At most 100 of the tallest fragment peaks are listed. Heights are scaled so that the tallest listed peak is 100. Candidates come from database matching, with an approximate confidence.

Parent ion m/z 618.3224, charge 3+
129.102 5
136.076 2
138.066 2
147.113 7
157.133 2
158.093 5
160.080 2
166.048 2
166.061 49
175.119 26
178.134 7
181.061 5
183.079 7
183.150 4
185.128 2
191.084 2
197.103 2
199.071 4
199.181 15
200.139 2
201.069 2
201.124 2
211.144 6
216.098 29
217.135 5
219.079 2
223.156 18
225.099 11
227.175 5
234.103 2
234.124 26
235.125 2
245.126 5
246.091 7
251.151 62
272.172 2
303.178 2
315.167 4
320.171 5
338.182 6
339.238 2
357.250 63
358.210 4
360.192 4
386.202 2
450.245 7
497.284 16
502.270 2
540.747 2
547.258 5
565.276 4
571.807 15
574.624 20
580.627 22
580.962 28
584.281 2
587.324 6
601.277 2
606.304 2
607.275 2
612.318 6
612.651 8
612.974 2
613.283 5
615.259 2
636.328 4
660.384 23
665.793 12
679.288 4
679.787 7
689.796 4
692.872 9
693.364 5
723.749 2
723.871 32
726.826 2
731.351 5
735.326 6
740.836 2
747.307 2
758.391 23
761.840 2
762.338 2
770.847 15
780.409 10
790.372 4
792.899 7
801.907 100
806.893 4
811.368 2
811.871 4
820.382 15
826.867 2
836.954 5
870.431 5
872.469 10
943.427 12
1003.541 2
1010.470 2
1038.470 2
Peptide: IHSMIENRPDWVLSR
Assignment confidence: 99%
Modified residues: none; Formula: C81H129N25O23S; Monoisotopic mass: 1851.9414 Da; Precursor error: +2.1 ppm; Matched intensity: 42%; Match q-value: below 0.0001; Taxon: Paracoccus denitrificans; Observed mass: 1851.945 Da
Peak assignments: y1 175.119, y5 660.384, y7 872.469, y9^2 571.807, y10^2 636.328, y11^2 692.872, y12^2 758.391, y13^2 801.907, y14^2 870.431, y14^3 580.627, b2 251.151, b3 338.182, y1-NH3 158.093, y2-NH3 245.126, y3-NH3 358.210, y13-H2O^2 792.899, b3-H2O 320.171, b12-NH3^2 731.351, a2 223.156, precursor-H2O^3 612.318, precursor-NH3^3 612.651, y14^3+i 580.962

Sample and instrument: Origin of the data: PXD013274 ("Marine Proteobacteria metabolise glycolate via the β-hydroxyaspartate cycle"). Species: Paracoccus denitrificans PD1222. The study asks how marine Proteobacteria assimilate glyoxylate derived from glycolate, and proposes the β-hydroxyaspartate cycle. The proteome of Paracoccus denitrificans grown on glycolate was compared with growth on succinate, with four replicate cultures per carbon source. Sample details: strain: PD1222; material: cells; time: mid-exponential phase; extract: SDS lysate, tryptic peptides (SP3). Proteolytic enzyme: trypsin. Instrument for these spectra: Q Exactive.